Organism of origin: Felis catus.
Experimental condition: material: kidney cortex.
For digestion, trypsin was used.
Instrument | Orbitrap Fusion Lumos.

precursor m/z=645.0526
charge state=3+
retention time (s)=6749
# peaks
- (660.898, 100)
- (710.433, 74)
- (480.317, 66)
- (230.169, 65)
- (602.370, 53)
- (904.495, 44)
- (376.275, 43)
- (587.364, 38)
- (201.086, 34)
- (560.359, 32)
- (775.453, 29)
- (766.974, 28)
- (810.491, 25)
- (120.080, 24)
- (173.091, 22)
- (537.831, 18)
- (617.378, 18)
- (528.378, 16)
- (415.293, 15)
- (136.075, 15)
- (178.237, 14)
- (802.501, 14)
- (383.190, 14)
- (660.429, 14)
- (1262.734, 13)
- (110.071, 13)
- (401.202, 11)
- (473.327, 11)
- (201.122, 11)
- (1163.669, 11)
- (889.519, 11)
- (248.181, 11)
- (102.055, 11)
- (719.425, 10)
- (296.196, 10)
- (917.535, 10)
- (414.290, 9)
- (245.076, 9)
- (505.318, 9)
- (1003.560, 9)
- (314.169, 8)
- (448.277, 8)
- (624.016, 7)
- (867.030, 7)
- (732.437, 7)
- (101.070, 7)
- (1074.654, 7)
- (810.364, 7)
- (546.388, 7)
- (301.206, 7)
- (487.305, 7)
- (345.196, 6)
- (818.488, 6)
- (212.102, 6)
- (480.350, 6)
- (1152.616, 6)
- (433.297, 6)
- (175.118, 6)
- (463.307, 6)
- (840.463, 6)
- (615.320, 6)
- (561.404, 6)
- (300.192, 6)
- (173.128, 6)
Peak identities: 376.275 -> y1 +K(+229.16), 505.318 -> y2 +E, 602.370 -> y3 +P, 480.317 -> y4++ +K(+229.16), 1074.654 -> y5 +D, 537.831 -> y5++, 587.364 -> y6++ +V, 660.898 -> y7++ +F, 710.433 -> y8++ +V, 766.974 -> y9++ +L, 810.491 -> y10++ +S, 867.030 -> y11++ +L, 201.086 -> b2 +AE, 314.169 -> b3 +L, 401.202 -> b4 +S, 487.305 -> y2-H2O, 383.190 -> b4-H2O, 173.091 -> a2, 173.128 -> internal LS-CO, 201.122 -> internal LS, 300.192 -> internal SLV, 719.425 -> internal FVDK(+229.16), 102.055 -> imm(E), 120.080 -> imm(F), 230.169 -> intact tag
Likeliest peptide: AELSLVFVDK(+229.16)PEK(+229.16) [0.99]
Modified residues: a TMT 6/10/11-plex tag on K10 and a TMT 6/10/11-plex tag on K13; Molecular formula: C84[13C]8H151N17[15N]2O25; Matched intensity: 61%; Bond coverage: 11 of 12; Species: Felis catus; Stretches of unproven order: A1-E2